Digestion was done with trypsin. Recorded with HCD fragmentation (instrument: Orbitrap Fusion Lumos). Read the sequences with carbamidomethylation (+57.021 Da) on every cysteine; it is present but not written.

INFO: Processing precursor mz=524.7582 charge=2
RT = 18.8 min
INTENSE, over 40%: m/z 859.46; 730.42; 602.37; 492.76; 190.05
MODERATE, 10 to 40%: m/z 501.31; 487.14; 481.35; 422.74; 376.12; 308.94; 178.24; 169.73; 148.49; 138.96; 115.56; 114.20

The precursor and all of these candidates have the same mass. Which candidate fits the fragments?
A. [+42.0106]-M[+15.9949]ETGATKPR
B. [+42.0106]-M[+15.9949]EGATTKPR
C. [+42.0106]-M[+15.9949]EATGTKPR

[+42.0106]-M[+15.9949]EGATTKPR, listed as B. Totals of matched b and y ions: 4 for A, 6 for B and 4 for C.

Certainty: near certain
Peak labels: {"b1": 190.05, "b3": 376.12, "precursor-CH4SO++": 492.76, "y4": 501.31, "y5": 602.37, "y7": 730.42, "y8": 859.46}